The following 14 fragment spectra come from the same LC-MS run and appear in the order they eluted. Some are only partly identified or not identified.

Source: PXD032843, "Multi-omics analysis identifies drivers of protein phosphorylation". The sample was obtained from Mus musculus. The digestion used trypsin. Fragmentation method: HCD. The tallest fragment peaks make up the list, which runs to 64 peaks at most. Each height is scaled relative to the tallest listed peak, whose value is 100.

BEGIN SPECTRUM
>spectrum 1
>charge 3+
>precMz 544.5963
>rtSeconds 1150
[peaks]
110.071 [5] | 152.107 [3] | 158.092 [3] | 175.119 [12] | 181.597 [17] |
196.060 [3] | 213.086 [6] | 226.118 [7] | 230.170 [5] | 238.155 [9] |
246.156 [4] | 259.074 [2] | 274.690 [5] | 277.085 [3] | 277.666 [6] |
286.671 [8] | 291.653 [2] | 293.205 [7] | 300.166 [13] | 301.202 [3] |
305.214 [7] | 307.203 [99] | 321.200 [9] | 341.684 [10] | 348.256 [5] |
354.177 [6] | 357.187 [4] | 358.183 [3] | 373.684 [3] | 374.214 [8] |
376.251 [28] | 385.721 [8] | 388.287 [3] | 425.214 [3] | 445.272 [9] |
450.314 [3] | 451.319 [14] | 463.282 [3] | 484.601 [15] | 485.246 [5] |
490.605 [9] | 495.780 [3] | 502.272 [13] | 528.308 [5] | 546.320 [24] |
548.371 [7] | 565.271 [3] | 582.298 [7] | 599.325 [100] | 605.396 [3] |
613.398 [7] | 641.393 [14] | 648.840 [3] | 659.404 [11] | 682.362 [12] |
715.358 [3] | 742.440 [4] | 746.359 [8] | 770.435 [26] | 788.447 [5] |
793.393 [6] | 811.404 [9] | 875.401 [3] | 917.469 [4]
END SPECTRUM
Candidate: [+304.2071]-AST[+79.9663]IEM[+15.9949]PQQAR (0.85); alternatively [+304.2071]-AS[+79.9663]TIEM[+15.9949]PQQAR (0.15)
Positional isomers that this scan does not fully resolve.
Labelled peaks for the leading candidate:
158.092  y1-NH3
175.119  y1
226.118  int. PQ
246.156  y2
259.074  int. EM[+15.9949]-H2O
277.085  int. EM[+15.9949]
291.653  y5-NH3++
300.166  y5++
305.214  tag ion
341.684  y6-CH4SO++
348.256  a1
354.177  int. PQQ
357.187  y3-NH3
373.684  y6++
374.214  y3
376.251  b1
425.214  int. PQQA
445.272  b2-H2O
463.282  b2
485.246  y4-NH3
502.272  y4
546.320  b3-H3PO4
582.298  y5-NH3
599.325  y5
659.404  b4-H3PO4
682.362  y6-CH4SO
746.359  y6
788.447  b5-H3PO4
811.404  y7-CH4SO
875.401  y7

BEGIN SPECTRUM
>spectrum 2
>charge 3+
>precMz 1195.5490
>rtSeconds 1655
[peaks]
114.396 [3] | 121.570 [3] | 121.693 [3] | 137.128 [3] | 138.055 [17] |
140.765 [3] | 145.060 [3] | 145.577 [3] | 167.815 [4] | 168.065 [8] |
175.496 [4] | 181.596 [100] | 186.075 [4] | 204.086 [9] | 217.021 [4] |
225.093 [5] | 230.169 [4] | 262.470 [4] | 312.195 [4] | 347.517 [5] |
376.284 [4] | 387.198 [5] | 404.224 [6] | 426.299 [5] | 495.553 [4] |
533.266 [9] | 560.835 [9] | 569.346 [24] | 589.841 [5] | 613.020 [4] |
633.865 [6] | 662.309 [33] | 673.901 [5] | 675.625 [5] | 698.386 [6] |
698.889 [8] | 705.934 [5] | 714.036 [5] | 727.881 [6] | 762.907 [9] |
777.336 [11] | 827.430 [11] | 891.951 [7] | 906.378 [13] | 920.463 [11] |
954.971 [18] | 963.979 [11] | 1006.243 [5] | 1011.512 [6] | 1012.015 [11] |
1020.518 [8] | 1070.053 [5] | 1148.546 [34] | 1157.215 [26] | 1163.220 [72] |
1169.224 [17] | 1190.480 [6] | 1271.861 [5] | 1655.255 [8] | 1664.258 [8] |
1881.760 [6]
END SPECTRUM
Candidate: [+304.2071]-K[+304.2071]REDEEEEEGSIVNGS[+79.9663]TTEDEEQTR (0.45); alternatively [+304.2071]-K[+304.2071]REDEEEEEGSIVNGSTT[+79.9663]EDEEQTR (0.35); alternatively [+304.2071]-K[+304.2071]REDEEEEEGSIVNGST[+79.9663]TEDEEQTR (0.15)
Positional isomers that this scan does not fully resolve.
Labelled peaks for the leading candidate:
387.198  y3-NH3
404.224  y3
533.266  y4
560.835  b4-NH3++
569.346  b4++
633.865  b5++
662.309  y5
698.386  b6++
698.889  b6++ isotope
762.907  b7++
777.336  y6
827.430  b8++
891.951  b9++
906.378  y7
920.463  b10++
954.971  b11-H2O++
963.979  b11++
1011.512  b12-H2O++
1012.015  b12-NH3++
1020.518  b12++
1070.053  b13++

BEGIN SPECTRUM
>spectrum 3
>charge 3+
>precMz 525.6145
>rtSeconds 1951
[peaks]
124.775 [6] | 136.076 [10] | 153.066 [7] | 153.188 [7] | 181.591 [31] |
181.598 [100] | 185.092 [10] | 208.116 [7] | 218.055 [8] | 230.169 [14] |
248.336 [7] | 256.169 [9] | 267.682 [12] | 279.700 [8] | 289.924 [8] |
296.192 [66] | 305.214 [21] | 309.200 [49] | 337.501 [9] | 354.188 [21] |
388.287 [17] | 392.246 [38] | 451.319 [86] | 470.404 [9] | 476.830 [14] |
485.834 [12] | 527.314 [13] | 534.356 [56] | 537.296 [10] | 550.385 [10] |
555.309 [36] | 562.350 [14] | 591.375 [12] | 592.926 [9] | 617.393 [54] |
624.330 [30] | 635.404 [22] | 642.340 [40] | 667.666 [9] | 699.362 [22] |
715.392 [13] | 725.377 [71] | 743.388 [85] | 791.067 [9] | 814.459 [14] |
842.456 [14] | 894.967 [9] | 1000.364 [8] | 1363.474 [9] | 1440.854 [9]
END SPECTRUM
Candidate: [+304.2071]-SYSTVTT[+79.9663]K[+304.2071] (0.98)
Labelled peaks:
136.076  Imm-Y
267.682  y2-H3PO4++
305.214  tag ion
392.246  b1
451.319  y1
527.314  a2
534.356  y2-H3PO4
537.296  b2-H2O
555.309  b2
624.330  b3-H2O
635.404  y3-H3PO4
642.340  b3
715.392  a4
725.377  b4-H2O
743.388  b4
814.459  a5
842.456  b5

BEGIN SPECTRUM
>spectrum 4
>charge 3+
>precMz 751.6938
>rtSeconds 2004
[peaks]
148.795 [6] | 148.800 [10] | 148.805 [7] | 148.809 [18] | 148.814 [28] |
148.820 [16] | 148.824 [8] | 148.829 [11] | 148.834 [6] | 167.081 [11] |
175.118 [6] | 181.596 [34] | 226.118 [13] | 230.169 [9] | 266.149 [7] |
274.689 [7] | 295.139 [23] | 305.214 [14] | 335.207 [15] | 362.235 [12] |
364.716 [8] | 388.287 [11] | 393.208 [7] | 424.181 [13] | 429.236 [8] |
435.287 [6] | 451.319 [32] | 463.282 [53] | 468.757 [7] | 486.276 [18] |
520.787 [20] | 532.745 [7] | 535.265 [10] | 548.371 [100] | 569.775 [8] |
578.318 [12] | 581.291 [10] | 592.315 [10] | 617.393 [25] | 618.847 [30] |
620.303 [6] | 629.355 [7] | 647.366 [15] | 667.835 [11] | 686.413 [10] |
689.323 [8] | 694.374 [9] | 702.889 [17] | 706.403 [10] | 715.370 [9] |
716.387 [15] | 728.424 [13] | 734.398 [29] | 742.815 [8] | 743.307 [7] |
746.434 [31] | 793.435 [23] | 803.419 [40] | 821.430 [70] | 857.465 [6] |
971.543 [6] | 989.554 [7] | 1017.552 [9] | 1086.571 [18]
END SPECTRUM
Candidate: [+304.2071]-GTPSSSPVS[+79.9663]PQES[+79.9663]PK[+304.2071] (0.99)
Labelled peaks:
226.118  int. PQ
274.689  y2++
305.214  tag ion
362.235  b1
435.287  a2
451.319  y1
463.282  b2
486.276  y6-H3PO4++
535.265  y6++
548.371  y2
569.775  y7-H3PO4++
617.393  y3-H3PO4
629.355  b4-H2O
647.366  b4
667.835  y9-H3PO4++
706.403  a5
715.370  y3
716.387  b5-H2O
734.398  b5
746.434  y4-H3PO4
793.435  a6
803.419  b6-H2O
821.430  b6
971.543  y6-H3PO4
989.554  a8
1017.552  b8
1086.571  b9-H3PO4

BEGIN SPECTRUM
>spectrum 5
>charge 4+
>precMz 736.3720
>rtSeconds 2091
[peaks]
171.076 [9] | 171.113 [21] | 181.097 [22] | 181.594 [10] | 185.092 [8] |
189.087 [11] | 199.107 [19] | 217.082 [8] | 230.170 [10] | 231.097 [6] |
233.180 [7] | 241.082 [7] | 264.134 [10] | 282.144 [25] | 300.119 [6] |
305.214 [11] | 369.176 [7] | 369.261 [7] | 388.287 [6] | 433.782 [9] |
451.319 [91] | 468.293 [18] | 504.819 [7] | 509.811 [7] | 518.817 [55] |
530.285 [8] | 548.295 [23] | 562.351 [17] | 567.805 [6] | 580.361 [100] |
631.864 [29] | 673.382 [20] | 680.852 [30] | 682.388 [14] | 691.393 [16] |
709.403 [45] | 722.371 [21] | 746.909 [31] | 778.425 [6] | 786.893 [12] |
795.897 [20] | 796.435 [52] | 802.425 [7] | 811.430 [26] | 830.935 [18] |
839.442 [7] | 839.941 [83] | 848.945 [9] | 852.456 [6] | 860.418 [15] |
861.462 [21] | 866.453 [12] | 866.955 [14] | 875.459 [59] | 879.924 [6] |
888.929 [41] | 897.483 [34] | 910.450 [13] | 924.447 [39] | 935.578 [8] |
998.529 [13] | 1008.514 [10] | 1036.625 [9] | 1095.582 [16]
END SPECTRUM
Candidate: [+304.2071]-K[+304.2071]ES[+79.9663]TPETEEGAPTTSEEK[+304.2071] (0.90); alternatively [+304.2071]-K[+304.2071]EST[+79.9663]PETEEGAPTTSEEK[+304.2071] (0.10)
Positional isomers that this scan does not fully resolve.
Labelled peaks for the leading candidate:
171.076  int. TS-H2O
171.113  int. TP-CO
181.097  int. TP-H2O
189.087  int. TS
199.107  int. TP
217.082  int. SE
231.097  int. ET
305.214  tag ion
369.261  b1++
433.782  b2++
451.319  y1
468.293  b3-H3PO4++
518.817  b4-H3PO4++
548.295  y7++
562.351  y2-H2O
567.805  b4++
580.361  y2
631.864  b6-H3PO4++
680.852  b6++
682.388  b7-H3PO4++
691.393  y3-H2O
709.403  y3
722.371  b7-H2O++
746.909  b8-H3PO4++
778.425  y4-H2O
786.893  b8-H2O++
795.897  b8++
796.435  y4
811.430  b9-H3PO4++
839.941  b10-H3PO4++
860.418  b9++
875.459  b11-H3PO4++
879.924  b10-H2O++
888.929  b10++
897.483  y5
924.447  b11++
935.578  b3-H3PO4
998.529  y6
1036.625  b4-H3PO4
1095.582  y7

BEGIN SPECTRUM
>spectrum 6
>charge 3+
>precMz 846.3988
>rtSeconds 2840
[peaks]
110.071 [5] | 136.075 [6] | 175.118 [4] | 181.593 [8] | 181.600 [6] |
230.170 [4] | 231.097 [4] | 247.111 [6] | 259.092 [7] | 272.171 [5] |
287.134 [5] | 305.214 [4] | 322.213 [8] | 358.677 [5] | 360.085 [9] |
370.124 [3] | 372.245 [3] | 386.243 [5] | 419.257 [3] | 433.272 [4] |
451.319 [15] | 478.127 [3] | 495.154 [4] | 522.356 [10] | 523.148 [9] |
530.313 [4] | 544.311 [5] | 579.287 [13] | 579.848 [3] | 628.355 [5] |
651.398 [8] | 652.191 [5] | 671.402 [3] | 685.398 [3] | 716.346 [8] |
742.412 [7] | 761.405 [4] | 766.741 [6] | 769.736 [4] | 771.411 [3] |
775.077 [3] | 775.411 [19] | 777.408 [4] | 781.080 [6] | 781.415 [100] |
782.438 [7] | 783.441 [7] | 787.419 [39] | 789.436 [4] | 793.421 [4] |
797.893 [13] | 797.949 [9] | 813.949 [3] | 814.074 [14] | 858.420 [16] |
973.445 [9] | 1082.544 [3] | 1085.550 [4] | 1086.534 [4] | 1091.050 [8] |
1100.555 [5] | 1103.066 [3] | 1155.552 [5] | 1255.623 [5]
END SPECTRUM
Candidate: [+304.2071]-RIS[+79.9663]QTSQVS[+79.9663]IDAAHGYSPR (0.95)
Labelled peaks:
110.071  Imm-H
136.075  Imm-Y
175.118  y1
272.171  y2
305.214  tag ion
322.213  b3-H3PO4++
358.677  y6++
386.243  b4-H3PO4++
544.311  b7-H3PO4++
579.287  y5
716.346  y6
858.420  y8
973.445  y9
1086.534  y10
1155.552  y11-H3PO4

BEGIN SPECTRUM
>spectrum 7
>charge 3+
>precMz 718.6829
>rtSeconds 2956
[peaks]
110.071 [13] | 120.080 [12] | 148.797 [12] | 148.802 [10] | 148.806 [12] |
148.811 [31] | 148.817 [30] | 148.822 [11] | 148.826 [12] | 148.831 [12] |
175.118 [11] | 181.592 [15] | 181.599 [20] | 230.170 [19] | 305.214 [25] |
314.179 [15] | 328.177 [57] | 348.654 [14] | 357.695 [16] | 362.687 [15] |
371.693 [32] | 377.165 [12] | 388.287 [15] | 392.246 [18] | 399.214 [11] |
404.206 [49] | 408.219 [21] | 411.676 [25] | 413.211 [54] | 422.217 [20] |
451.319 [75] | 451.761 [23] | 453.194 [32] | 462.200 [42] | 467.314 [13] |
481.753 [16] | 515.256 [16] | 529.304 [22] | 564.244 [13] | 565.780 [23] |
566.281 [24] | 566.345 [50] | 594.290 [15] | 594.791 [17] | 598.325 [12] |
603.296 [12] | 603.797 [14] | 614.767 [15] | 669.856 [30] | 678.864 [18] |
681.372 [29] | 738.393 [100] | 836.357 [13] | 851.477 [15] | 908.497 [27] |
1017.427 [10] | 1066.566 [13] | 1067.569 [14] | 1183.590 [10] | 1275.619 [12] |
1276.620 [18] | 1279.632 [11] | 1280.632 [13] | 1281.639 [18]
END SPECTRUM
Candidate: [+304.2071]-SHS[+79.9663]GSTFGTGLGDDK[+304.2071] (0.98)
Labelled peaks:
110.071  Imm-H
120.080  Imm-F
305.214  tag ion
328.177  b4-H3PO4++
348.654  b3++
371.693  b5-H3PO4++
377.165  b4++
392.246  b1
411.676  b5-H2O++
422.217  b6-H3PO4++
451.319  y1
462.200  b6-H2O++
529.304  b2
564.244  b8-H2O++
566.345  y2
598.325  b3-H3PO4
603.296  b10-H3PO4++
603.797  b10-H3PO4++ isotope
614.767  b9-H2O++
681.372  y3
738.393  y4
851.477  y5
908.497  y6
1066.566  y8
1067.569  y8 isotope

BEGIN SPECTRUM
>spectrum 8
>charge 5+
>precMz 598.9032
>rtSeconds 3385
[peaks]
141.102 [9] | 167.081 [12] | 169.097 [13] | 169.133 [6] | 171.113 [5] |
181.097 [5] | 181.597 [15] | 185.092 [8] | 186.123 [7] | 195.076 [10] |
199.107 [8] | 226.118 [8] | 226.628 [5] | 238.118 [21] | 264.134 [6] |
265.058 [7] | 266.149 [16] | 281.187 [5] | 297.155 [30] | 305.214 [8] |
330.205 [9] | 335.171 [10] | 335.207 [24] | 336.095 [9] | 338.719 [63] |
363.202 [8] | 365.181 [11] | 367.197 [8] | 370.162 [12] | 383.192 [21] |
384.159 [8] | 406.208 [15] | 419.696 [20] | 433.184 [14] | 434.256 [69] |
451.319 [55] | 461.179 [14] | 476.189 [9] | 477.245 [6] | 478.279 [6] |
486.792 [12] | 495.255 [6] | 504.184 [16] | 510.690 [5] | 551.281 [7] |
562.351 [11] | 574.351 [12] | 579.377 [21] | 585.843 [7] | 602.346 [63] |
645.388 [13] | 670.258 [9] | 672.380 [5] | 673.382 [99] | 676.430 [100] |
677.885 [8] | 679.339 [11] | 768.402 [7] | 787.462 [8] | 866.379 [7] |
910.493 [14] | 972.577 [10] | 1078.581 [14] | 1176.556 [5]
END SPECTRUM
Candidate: [+304.2071]-EPAAPAS[+79.9663]PAPS[+79.9663]PVPSPTPAQPQK[+304.2071] (0.90); alternatively [+304.2071]-EPAAPAS[+79.9663]PAPSPVPS[+79.9663]PTPAQPQK[+304.2071] (0.05)
Positional isomers that this scan does not fully resolve.
Labelled peaks for the leading candidate:
141.102  int. PA-CO
167.081  int. PS-H2O
169.097  int. PA
171.113  int. PT-CO
181.097  int. PT-H2O
185.092  int. PS
199.107  int. PT
226.118  int. QP
265.058  int. S[+79.9663]P
266.149  int. PAP
297.155  int. PAQ
305.214  tag ion
330.205  y3-NH3++
336.095  int. PAS[+79.9663]
338.719  y3++
367.197  int. PTPA
383.192  int. PSPT
434.256  b1
451.319  y1
461.179  int. PS[+79.9663]PV
478.279  y6-NH3++
486.792  y6++
495.255  int. PTPAQ
504.184  int. PAS[+79.9663]PA
551.281  int. PSPTPA
562.351  y2-NH3
574.351  a3
579.377  y2
585.843  y8++
602.346  b3
645.388  a4
673.382  b4
676.430  y3
677.885  y10++
787.462  y4-NH3
910.493  b7-H3PO4
972.577  y6
1078.581  b9-H3PO4
1176.556  b9

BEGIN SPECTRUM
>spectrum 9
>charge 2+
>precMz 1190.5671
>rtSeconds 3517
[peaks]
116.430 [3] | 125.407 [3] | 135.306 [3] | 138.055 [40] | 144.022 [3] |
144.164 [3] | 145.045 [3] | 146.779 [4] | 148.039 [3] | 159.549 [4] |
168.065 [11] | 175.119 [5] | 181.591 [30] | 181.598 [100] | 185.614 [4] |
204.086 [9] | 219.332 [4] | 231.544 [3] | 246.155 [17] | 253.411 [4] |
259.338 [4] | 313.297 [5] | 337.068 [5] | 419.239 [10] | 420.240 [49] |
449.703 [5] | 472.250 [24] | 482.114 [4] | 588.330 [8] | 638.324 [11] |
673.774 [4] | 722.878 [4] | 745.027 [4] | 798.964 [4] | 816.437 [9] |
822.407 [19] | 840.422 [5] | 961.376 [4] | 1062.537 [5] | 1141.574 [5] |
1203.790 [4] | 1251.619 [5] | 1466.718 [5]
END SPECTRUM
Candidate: [+304.2071]-DPALDTNGSLATPSPS[+79.9663]PEAR (0.65); alternatively [+304.2071]-DPALDTNGSLAT[+79.9663]PSPSPEAR (0.10); alternatively [+304.2071]-DPALDTNGSLATPS[+79.9663]PSPEAR (0.05)
Positional isomers that this scan does not fully resolve.
Labelled peaks for the leading candidate:
175.119  y1
246.155  y2
420.240  b1
472.250  y4
588.330  b3
638.324  y6-H3PO4
816.437  b5
822.407  y8-H3PO4
1141.574  prec-H3PO4++
1251.619  y13-H3PO4
1466.718  y15-H3PO4

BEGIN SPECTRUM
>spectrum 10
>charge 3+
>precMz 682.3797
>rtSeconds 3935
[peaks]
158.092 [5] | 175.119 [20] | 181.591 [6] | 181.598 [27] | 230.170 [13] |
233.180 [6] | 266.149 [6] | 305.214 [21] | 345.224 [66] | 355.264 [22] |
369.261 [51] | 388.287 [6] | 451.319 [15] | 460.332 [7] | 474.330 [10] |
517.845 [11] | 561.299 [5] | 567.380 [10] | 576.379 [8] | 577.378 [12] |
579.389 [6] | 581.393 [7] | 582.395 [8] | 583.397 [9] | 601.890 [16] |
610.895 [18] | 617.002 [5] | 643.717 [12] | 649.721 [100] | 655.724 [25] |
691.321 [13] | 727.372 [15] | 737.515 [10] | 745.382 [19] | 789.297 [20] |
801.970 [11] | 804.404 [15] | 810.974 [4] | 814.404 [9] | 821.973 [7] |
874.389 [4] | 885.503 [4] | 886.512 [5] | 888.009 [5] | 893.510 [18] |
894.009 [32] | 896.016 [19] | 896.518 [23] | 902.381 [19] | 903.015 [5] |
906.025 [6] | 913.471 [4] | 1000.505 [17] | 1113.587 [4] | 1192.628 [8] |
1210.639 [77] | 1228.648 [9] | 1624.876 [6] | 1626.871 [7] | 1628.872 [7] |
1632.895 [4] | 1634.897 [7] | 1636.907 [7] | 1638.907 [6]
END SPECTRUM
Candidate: [+304.2071]-K[+304.2071]PLSVS[+79.9663]PSTDGLR (0.98)
Labelled peaks:
158.092  y1-NH3
175.119  y1
305.214  tag ion
345.224  y3
369.261  b1++
474.330  b3++
517.845  b4++
561.299  y5
567.380  b5++
601.890  b6-H3PO4++
649.721  prec-H3PO4+++
727.372  y7-H2O
737.515  b1
745.382  y7
801.970  b10-H3PO4++
814.404  y8-H3PO4
913.471  y9-H3PO4
1000.505  y10-H3PO4
1113.587  y11-H3PO4
1210.639  y12-H3PO4

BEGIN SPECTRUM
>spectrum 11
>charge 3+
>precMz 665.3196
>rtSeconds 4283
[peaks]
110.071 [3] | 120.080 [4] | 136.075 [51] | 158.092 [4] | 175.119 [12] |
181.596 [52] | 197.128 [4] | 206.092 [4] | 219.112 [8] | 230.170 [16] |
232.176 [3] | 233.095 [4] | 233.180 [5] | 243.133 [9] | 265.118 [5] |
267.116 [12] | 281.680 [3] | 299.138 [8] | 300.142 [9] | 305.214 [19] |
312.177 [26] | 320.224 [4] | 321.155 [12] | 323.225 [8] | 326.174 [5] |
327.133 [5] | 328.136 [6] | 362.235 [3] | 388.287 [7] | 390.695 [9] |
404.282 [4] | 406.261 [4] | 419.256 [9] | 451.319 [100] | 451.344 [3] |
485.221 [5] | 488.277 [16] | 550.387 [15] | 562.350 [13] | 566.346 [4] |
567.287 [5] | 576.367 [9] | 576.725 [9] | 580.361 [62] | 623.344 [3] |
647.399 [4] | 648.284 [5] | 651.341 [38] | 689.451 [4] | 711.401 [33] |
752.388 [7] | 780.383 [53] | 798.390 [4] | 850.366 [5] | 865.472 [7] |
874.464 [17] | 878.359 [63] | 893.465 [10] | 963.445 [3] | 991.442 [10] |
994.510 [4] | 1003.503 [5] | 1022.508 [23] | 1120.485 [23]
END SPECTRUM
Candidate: [+304.2071]-NS[+79.9663]YEIEYMEK[+304.2071] (0.99)
Labelled peaks:
136.075  Imm-Y
243.133  int. EI
281.680  y2-H2O++
305.214  tag ion
419.256  b1
451.319  y1
488.277  b2-H3PO4
562.350  y2-H2O
580.361  y2
651.341  b3-H3PO4
711.401  y3
780.383  b4-H3PO4
850.366  a4
874.464  y4
878.359  b4
893.465  b5-H3PO4
963.445  a5
991.442  b5
1003.503  y5
1022.508  b6-H3PO4
1120.485  b6

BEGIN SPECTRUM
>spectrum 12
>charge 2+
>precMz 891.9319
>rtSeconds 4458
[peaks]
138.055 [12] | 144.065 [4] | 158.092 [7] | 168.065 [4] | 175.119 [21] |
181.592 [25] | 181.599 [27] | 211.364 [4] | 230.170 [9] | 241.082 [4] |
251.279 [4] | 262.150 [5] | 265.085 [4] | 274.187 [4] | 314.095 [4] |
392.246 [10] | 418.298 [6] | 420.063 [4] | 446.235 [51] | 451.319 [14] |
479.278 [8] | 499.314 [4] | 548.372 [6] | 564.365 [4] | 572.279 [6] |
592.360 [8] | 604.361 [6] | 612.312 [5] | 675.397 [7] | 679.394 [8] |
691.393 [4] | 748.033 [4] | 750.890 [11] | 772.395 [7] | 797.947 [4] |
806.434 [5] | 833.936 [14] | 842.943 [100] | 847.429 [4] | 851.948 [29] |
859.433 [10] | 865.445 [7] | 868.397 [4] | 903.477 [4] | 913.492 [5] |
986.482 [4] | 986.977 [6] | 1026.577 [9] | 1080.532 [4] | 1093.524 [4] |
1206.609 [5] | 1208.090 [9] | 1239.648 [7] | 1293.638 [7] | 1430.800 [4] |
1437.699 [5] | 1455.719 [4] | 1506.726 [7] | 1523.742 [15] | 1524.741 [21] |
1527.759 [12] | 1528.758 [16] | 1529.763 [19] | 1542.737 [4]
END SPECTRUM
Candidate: [+304.2071]-SSLSFSLSGS[+79.9663]PSSR (0.98)
Labelled peaks:
158.092  y1-NH3
175.119  y1
262.150  y2
392.246  b1
446.235  y4
479.278  b2
564.365  a3
572.279  y6-H3PO4
592.360  b3
679.394  b4
772.395  y8-H3PO4
842.943  prec-H3PO4++
913.492  b6
1026.577  b7
1093.524  y11-H3PO4
1206.609  y12-H3PO4
1239.648  b10-H3PO4
1293.638  y13-H3PO4

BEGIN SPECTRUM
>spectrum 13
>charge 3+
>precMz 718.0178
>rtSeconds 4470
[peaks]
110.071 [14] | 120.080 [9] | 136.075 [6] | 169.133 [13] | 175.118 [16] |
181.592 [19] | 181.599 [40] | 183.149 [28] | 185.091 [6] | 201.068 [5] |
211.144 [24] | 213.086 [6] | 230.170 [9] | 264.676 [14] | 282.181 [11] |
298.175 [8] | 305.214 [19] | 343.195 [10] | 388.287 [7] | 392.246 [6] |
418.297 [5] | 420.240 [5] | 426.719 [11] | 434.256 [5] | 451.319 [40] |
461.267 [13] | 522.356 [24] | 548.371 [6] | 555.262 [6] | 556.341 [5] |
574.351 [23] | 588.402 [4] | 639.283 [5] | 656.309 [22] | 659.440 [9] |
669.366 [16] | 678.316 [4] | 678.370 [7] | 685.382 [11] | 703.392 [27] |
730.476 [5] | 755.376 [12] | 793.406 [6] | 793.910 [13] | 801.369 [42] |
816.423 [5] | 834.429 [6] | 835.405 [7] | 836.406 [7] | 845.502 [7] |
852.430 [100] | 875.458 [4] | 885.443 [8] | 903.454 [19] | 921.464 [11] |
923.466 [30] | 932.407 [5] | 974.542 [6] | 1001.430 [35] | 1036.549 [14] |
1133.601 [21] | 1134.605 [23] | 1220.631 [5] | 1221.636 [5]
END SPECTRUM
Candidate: [+304.2071]-SS[+79.9663]LEMSPLAPVTNHER (0.95)
Labelled peaks:
110.071  Imm-H
175.118  y1
183.149  int. PL-CO
185.091  int. SP
211.144  int. PL
282.181  int. PLA
298.175  int. SPL
305.214  tag ion
392.246  b1
426.719  y7++
461.267  b2-H3PO4
555.262  y4
574.351  b3-H3PO4
639.283  y5-NH3
656.309  y5
678.316  int. PVTNHE
703.392  b4-H3PO4
755.376  y6
801.369  b4
834.429  b5-H3PO4
835.405  y7-NH3
836.406  y7-NH3 isotope
852.430  y7
921.464  b6-H3PO4
923.466  y8
932.407  b5
1001.430  b6-H2O
1036.549  y9
1133.601  y10
1134.605  y10 isotope
1220.631  y11
1221.636  y11 isotope

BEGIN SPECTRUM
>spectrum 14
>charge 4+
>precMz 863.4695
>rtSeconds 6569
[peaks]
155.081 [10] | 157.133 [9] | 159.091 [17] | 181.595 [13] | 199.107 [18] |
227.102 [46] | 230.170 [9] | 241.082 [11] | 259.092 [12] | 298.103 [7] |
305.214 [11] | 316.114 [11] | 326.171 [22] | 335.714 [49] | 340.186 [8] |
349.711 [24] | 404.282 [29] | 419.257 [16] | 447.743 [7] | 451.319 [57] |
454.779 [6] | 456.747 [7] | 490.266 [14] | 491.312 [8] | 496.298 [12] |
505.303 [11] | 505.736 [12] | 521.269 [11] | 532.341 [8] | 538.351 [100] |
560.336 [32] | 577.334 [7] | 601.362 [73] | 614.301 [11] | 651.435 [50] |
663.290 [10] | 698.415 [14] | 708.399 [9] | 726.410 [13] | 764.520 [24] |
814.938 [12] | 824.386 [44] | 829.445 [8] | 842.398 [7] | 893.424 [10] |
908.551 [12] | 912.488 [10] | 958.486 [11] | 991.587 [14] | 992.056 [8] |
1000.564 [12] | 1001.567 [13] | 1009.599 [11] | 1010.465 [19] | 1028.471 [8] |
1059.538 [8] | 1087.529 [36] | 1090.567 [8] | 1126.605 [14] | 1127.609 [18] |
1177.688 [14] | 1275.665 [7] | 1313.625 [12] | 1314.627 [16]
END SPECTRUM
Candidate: [+304.2071]-NLS[+79.9663]PPLTPAPPPPTPLEEEPEVLLSK[+304.2071] (0.90)
Labelled peaks:
305.214  tag ion
326.171  int. PEV
340.186  int. PLE
419.257  b1
451.319  y1
490.266  int. PPPPT
532.341  b2
538.351  y2
577.334  int. PPLTPA
601.362  b3-H3PO4
651.435  y3
698.415  b4-H3PO4
764.520  y4
908.551  b6-H3PO4
1009.599  b7-H3PO4
1177.688  b9-H3PO4
1275.665  b9